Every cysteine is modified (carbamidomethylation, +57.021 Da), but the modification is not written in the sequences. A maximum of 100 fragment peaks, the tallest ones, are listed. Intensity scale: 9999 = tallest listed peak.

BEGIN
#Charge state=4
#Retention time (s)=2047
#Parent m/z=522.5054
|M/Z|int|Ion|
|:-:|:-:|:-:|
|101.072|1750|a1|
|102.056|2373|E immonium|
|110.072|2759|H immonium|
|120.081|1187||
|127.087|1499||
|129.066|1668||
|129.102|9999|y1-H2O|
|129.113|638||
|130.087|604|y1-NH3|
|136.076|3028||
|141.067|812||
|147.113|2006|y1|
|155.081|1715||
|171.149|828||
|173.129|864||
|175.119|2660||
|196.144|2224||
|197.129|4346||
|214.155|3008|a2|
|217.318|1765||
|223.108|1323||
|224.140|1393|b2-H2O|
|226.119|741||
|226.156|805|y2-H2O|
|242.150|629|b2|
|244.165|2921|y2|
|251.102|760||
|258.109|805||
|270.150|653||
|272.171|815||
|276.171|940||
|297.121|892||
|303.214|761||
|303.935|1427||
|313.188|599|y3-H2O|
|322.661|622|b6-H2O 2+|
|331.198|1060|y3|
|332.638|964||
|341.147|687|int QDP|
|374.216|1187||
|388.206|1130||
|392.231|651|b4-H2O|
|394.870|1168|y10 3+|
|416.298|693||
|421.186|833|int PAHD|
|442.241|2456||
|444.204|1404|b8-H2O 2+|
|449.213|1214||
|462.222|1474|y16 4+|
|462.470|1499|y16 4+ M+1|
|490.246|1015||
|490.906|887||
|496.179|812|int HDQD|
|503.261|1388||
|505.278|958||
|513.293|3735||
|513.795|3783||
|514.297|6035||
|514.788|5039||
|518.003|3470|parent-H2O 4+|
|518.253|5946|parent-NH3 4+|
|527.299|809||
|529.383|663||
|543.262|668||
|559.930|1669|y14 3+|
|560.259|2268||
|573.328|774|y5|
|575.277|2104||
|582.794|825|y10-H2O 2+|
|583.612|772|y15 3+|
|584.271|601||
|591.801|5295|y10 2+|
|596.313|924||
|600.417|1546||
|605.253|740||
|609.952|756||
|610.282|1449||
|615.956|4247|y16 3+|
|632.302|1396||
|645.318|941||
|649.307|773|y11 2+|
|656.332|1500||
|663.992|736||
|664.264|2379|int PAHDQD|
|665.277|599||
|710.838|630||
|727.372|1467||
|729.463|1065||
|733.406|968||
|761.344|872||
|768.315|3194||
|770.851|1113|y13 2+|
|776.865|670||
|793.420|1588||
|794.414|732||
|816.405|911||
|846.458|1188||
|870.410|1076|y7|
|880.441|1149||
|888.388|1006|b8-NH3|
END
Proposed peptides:
  QLPAHDQDPSKCHELSPK | 99%
Elemental formula: C88H139N27O30S | Calculated monoisotopic mass: 2085.9902 Da | Share of listed intensity explained: 42% | Bonds covered: 11 of 17 | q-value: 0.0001 | Precursor neutral mass: 2085.992 Da
Probable second peptide in the scan: EGQEAILKR [z=2] - y1 (175.119), y2 (303.214), y3 (416.298), y4 (529.383), y5 (600.417), y6 (729.463)

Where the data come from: This one is from Mus musculus. Experimental condition: genotype: wild type; health: healthy. The proteins underwent trypsin digestion. Fragmentation by HCD; spectra measured on Q Exactive HF-X.